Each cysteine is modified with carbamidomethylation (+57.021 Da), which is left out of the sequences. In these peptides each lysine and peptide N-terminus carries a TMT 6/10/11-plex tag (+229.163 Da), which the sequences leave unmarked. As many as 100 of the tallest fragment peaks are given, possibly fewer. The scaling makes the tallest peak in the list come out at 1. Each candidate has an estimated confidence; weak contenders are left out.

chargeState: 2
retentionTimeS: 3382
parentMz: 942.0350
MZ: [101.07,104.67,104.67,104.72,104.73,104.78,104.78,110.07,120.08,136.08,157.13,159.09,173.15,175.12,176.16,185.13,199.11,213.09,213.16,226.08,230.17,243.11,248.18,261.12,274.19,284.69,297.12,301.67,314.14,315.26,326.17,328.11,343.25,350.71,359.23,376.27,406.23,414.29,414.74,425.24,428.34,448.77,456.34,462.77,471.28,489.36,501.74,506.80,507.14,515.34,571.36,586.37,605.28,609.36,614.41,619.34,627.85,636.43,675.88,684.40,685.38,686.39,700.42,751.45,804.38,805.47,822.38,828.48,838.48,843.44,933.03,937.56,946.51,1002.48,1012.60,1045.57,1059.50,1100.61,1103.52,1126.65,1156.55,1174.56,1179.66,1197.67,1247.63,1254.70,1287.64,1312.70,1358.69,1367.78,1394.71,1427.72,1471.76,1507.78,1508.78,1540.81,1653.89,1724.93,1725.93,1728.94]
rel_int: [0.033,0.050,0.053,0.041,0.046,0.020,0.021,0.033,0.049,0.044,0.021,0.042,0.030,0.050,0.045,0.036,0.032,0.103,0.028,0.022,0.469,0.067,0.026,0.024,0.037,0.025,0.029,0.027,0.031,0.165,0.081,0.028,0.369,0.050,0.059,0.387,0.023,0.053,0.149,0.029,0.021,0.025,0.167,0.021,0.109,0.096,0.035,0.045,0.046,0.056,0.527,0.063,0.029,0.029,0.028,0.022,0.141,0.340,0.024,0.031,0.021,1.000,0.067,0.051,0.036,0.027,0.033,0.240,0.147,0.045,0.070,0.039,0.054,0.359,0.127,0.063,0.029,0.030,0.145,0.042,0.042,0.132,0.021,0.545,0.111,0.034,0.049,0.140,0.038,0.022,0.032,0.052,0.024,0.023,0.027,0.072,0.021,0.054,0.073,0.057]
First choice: ILDDPYVSDFLK (firm, 99%)
Modified residues: only the fixed ones
Formula: C83[13C]8H141N15[15N]2O25
Theoretical neutral mass: 1882.0494 Da
Precursor mass error: +3.2 ppm
Intensity explained: 59%
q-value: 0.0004
Cleavage: one end was not made by the enzyme
Order not fixed by the main ion series: none
Fragment assignments:
- y1, 376.27
- y2, 489.36
- y3, 636.43
- y4, 751.45
- y5, 838.48
- y6, 937.56
- y7, 1100.61
- y8, 1197.67
- y9, 1312.70
- y10, 1427.72
- y11, 1540.81
- b1, 343.25
- b2, 456.34
- b3, 571.36
- b4, 686.39
- b6, 946.51
- b7, 1045.57
- b9, 1247.63
- b10, 1394.71
- b11, 1507.78
- y8-18, 1179.66
- a1, 315.26
- a2, 428.34
- p-18^2, 933.03
- internal-DP, 213.09
- internal-PY, 261.12
- internal-DDP, 328.11
- F immonium, 120.08
- Y immonium, 136.08
- whole tag, 230.17
- b11 isotope, 1508.78

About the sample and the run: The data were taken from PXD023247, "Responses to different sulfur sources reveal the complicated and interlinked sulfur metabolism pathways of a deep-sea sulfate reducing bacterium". Taxon: Oceanidesulfovibrio marinus. The sample: run type: fraction series; strain: CS1; material: cells. Peptides were generated by digestion with trypsin. Instrument = Q Exactive Plus; fragmentation = HCD.